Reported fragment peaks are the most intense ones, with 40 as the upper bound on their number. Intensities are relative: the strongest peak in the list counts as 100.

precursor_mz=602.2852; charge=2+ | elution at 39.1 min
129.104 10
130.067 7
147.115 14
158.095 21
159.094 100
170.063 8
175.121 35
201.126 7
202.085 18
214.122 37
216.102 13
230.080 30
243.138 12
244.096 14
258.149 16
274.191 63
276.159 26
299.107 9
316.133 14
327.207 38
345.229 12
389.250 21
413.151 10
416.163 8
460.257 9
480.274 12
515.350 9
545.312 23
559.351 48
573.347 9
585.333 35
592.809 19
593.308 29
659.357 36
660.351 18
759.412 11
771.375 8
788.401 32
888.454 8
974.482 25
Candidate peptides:
1) [+57.0215]-GDWENGVDVR: moderate
Marked peaks:
m/z 159.094: imm(W)
m/z 274.191: y2
m/z 659.357: y6
m/z 175.121: y1
m/z 788.401: y7
m/z 230.080: b2
m/z 974.482: y8
m/z 545.312: y5
m/z 158.095: y1-NH3
m/z 202.085: a2
m/z 316.133: internal WE
m/z 244.096: internal EN
m/z 216.102: internal EN-CO
m/z 771.375: y7-NH3
m/z 416.163: b3

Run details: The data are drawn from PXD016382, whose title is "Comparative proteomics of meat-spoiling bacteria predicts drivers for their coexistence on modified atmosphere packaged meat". Sample conditions: material: bacterial cells; medium: meat simulation medium; time: exponential growth phase. The enzyme used for digestion was trypsin. Fragmentation was carried out by HCD, with Q Exactive HF-X as the instrument.